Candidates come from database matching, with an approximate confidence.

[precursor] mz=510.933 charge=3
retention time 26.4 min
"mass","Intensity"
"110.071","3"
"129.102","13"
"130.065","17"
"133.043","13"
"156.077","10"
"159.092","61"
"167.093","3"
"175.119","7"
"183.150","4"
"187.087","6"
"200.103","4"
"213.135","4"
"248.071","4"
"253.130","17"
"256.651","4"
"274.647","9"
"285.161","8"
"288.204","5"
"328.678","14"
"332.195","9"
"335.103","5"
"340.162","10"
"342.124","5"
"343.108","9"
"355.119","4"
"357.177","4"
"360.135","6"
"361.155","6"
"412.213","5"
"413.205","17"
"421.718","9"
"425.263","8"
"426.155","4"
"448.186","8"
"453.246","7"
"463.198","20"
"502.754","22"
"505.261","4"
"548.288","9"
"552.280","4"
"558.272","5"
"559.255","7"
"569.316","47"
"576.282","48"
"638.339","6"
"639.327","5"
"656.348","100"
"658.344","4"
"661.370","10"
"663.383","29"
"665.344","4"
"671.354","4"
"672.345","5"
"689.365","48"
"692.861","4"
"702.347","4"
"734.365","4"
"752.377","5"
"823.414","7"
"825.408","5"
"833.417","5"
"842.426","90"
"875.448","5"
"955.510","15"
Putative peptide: KSSC[Carbamidomethyl]IIWSGSHLR
Confidence: 70%
Next best: KSSC[Carbamidomethyl]IIWSGSHIR, probability 25%
Identified fragments (top candidate): imm(H) = 110.071 | imm(C(cam)) = 133.043 | imm(W) = 159.092 | y1 = 175.119 | y3 2+ = 213.135 | internal SC[Carbamidomethyl] = 248.071 | y4 2+ = 256.651 | y5 2+ = 285.161 | y2 = 288.204 | y6 2+ = 328.678 | internal SSC[Carbamidomethyl] = 335.103 | internal SC[Carbamidomethyl]I = 361.155 | y7-NH3 2+ = 413.205 | y7 2+ = 421.718 | y3 = 425.263 | internal SSC[Carbamidomethyl]I = 448.186 | b4 = 463.198 | prec-NH3 3+ = 505.261 | a5 = 548.288 | b5-H2O = 558.272 | b5-NH3 = 559.255 | y5 = 569.316 | b5 = 576.282 | y6-H2O = 638.339 | y6-NH3 = 639.327 | y6 = 656.348 | a6 = 661.370 | b6-H2O = 671.354 | b6-NH3 = 672.345 | b6 = 689.365 | y7-NH3 = 825.408 | y7 = 842.426 | b7 = 875.448 | y8 = 955.510

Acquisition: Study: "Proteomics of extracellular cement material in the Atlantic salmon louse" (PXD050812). Sample from Lepeophtheirus salmonis. Conditions of this sample: material: cement (egg string material); time: adult female; extract: SDS-PAGE gel band at 100 kDa. The enzyme used for digestion was trypsin. Setup: Orbitrap Eclipse, HCD.